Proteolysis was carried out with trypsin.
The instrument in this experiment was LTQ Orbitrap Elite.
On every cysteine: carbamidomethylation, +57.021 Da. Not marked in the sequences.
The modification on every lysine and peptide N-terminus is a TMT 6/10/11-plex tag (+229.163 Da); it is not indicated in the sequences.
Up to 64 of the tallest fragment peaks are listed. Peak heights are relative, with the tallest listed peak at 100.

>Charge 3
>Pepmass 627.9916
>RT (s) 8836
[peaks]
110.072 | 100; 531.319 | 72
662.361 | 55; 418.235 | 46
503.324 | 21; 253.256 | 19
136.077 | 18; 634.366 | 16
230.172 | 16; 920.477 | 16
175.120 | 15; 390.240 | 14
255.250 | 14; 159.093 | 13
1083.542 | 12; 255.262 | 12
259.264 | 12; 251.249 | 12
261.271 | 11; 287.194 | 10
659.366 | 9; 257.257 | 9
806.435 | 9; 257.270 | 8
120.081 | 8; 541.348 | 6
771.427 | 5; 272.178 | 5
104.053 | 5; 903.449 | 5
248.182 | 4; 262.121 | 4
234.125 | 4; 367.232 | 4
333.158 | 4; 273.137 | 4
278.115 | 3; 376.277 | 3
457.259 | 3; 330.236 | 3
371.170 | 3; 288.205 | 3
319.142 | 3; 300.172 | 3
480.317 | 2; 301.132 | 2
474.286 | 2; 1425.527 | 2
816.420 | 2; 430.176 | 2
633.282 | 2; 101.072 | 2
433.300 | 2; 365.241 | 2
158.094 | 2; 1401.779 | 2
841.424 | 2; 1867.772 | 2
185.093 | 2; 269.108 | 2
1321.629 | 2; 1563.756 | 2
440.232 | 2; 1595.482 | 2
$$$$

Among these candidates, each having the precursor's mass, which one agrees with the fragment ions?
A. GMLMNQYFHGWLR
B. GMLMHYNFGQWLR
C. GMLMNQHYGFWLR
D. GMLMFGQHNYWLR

GMLMHYNFGQWLR, choice B. Matched b and y ions per candidate: 7 for A, 11 for B, 8 for C and 7 for D.

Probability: 99%
Peak assignments: 175.120 y1, 288.205 y2, 474.286 y3, 659.366 y5, 806.435 y6, 920.477 y7, 1083.542 y8, 287.194 b1, 418.235 b2, 531.319 b3, 662.361 b4, 158.094 y1-NH3, 457.259 y3-NH3, 903.449 y7-NH3, 390.240 a2, 503.324 a3, 634.366 a4, 234.125 internal-NF-CO, 262.121 internal-NF, 269.108 internal-MH, 272.178 internal-WL-CO, 273.137 internal-HY-CO, 278.115 internal-YN, 300.172 internal-WL, 301.132 internal-HY, 319.142 internal-NFG, 333.158 internal-FGQ, 101.072 imm. Q, 104.053 imm. M, 110.072 imm. H, 120.081 imm. F, 136.077 imm. Y, 159.093 imm. W, 230.172 whole tag